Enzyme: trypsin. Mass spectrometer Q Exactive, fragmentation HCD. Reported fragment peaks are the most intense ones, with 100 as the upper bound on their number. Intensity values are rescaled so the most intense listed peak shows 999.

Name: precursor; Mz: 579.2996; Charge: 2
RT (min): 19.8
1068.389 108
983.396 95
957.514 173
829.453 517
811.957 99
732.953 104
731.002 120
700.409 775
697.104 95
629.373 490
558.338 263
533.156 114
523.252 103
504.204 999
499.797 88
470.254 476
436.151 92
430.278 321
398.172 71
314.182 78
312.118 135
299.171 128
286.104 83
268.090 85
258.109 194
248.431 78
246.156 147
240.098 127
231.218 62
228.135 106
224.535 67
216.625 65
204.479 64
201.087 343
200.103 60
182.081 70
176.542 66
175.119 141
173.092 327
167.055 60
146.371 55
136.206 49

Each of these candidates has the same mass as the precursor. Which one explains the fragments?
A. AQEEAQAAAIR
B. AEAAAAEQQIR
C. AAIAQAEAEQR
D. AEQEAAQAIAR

D, which is AEQEAAQAIAR. Ion matches (b and y): 6 for A, 3 for B, 1 for C and 9 for D.

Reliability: firm
Fragment ions: y1+ = 175.12, y2+ = 246.16, y4+ = 430.28, y5+ = 558.34, y6+ = 629.37, y7+ = 700.41, y8+ = 829.45, y9+ = 957.51, b2+ = 201.09, y9-H2O++ = 470.25, b3-NH3+ = 312.12, a2+ = 173.09, int(AQ) = 200.10, int(EQ-H2O) = 240.10, int(EQ) = 258.11